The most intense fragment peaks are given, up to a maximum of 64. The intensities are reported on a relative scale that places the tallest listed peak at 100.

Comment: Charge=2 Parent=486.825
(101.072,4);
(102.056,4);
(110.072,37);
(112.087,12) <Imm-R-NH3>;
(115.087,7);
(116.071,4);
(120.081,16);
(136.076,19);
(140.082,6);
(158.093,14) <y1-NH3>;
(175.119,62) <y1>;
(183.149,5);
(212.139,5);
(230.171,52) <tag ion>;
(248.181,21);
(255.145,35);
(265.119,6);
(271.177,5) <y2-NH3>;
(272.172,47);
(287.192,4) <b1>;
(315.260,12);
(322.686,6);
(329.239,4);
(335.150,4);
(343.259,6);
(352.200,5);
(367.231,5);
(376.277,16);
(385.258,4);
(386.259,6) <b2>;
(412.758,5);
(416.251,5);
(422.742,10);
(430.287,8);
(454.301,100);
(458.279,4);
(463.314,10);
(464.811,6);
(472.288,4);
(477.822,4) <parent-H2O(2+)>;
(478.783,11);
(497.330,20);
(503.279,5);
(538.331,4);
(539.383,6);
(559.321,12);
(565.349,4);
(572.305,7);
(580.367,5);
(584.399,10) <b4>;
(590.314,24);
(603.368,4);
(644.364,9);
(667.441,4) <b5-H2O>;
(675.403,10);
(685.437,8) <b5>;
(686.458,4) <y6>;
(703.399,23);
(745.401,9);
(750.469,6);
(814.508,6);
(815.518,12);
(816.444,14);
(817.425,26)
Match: (tmt)-GVVVTLR (90%)
Modified residues: a TMT 6/10/11-plex tag on the N-terminus | Cleavages seen: 5 of 6 | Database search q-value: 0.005 | Protein match: E3 ubiquitin-protein ligase (Hectd1, D3ZLS5) | Residues: 854-860 | Species: Rattus norvegicus | Precursor neutral mass: 971.635 Da | Stretches of unproven order: none

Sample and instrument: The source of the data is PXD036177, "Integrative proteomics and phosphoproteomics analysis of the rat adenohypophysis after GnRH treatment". Taxon: Rattus norvegicus. The sample: material: adenohypophysis; multiplexed conditions: negative control and GnRH (gonadorelin) treated. Enzymatic digestion was performed using trypsin. Recorded with HCD fragmentation (instrument: Q Exactive HF).